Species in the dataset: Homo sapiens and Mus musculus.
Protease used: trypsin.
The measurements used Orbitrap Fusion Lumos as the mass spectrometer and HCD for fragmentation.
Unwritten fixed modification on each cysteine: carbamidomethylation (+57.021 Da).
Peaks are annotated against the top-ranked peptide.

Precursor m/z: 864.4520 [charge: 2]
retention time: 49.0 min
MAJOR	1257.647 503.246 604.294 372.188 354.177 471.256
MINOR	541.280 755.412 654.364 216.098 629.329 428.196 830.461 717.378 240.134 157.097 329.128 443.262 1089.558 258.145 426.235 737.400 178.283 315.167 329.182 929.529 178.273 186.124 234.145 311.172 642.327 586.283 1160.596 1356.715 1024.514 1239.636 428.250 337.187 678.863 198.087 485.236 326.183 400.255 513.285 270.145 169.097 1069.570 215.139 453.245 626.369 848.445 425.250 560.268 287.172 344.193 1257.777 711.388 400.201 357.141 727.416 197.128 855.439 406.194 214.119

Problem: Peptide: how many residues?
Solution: 16 amino acid residues.

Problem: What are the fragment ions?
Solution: 234.145: y_2, 406.194: y_4, 503.246: y_5, 604.294: y_6, 717.378: y_7, 830.461: y_8, 929.529: y_9, 1089.558: y_10, 1160.596: y_11, 1257.647: y_12, 629.329: y_12^2+, 1356.715: y_13, 678.863: y_13^2+, 157.097: b_1, 258.145: b_2, 372.188: b_3, 471.256: b_4, 485.236: y_5-H2O, 586.283: y_6-H2O, 1239.636: y_12-H2O, 240.134: b_2-H2O, 354.177: b_3-H2O, 453.245: b_4-H2O, 344.193: a_3, 443.262: a_4, 169.097: int(PA), 186.124: int(NV-CO), 197.128: int(VP), 198.087: int(TN-H2O), 214.119: int(NV), 215.139: int(IT), 216.098: int(TN), 311.172: int(NVP), 315.167: int(TNV), 329.128: int(PAC), 357.141: int(PGDS), 428.196: int(VPAC), 541.280: int(PACVL), 654.364: int(PACVLI)

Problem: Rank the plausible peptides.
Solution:
- [+43.0058]-LTNVPACVLITPGDSK	0.85

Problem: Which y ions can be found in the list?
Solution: y2, y4, y5, y6, y7, y8, y9, y10, y11, y12 and y13.

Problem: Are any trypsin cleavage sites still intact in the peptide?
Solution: No site was missed.

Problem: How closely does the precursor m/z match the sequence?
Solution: From the calculated m/z, 864.4535, an error of -1.7 ppm follows.

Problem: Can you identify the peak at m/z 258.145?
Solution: That's b_2 at m/z 258.145, in other words the first 2 residues (LT), charge 1+.